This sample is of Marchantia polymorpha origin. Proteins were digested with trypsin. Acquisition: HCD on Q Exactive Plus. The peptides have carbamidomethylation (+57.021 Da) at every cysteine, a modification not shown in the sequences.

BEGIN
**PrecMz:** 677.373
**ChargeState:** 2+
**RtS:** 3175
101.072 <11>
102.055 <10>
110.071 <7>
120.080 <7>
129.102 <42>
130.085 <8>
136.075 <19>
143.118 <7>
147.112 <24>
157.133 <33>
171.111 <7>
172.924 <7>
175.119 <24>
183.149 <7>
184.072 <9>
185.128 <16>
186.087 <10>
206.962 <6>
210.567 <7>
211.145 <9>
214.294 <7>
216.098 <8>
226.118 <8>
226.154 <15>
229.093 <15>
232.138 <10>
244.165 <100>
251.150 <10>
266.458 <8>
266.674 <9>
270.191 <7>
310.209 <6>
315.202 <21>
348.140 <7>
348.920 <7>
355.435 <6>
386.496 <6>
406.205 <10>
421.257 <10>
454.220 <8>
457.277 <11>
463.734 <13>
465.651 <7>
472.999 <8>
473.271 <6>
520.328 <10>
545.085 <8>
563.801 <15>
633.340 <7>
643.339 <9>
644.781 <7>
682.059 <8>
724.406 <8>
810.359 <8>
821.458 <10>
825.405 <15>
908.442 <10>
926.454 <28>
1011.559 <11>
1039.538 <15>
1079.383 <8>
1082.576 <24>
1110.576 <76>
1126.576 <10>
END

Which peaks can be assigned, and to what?
y1 = 147.112, y2 = 244.165, y3 = 315.202, b2 = 270.191, b7 = 825.405, b8 = 926.454, b8^2+ = 463.734, b9 = 1039.538, b10 = 1110.576, y1-18 = 129.102, y1-17 = 130.085, y2-18 = 226.154, b8-18 = 908.442, a10 = 1082.576, Imm-E = 102.055

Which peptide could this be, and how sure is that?
RLPEVDDTIAPK [99%]

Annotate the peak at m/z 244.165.
The ion observed at m/z 244.165 is y2. It represents the last 2 residues (PK), charge 1+.

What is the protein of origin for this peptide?
peptidylprolyl isomerase (AXG93_1468s1000, A0A176W5K0), residues 367 to 378; the same sequence is also encoded elsewhere (other genes: 1).

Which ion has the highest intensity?
At m/z 244.165: y2, corresponding to the last 2 residues (PK), charge 1+.